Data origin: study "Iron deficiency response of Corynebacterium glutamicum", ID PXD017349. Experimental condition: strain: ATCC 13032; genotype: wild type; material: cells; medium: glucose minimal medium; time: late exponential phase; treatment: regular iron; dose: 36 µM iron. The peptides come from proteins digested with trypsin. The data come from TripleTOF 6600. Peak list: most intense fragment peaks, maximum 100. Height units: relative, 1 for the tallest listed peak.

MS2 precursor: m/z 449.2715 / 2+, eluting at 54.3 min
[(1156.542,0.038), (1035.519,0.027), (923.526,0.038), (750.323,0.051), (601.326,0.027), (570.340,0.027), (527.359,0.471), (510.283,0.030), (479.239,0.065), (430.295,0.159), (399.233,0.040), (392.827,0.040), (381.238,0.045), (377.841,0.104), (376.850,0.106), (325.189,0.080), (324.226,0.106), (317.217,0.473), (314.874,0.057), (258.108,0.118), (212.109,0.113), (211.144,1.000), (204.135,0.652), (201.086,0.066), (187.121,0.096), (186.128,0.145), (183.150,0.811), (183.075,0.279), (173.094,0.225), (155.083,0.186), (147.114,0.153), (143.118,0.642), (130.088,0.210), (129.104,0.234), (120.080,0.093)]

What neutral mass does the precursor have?
896.528 Da, obtained as 2 × (m/z − 1.00728).

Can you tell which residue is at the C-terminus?
Lysine, symbol K.

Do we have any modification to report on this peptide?
Nope.

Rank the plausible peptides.
EAGIPILGK [0.99]

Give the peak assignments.
129.104 -> y1-H2O | 130.088 -> y1-NH3 | 147.114 -> y1 | 173.094 -> a2 | 183.075 -> b2-H2O | 183.150 -> internal IP-CO | 201.086 -> b2 | 204.135 -> y2 | 211.144 -> internal IP | 258.108 -> b3 | 317.217 -> y3 | 324.226 -> internal IPI | 430.295 -> y4 | 527.359 -> y5

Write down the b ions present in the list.
b2 and b3.

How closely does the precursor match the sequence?
Error in ppm: -5.2 (calculated m/z 449.2738).

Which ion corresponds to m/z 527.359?
m/z 527.359 corresponds to y5, i.e. the last 5 residues (PILGK), charge 1+.

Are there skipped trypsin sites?
It has none.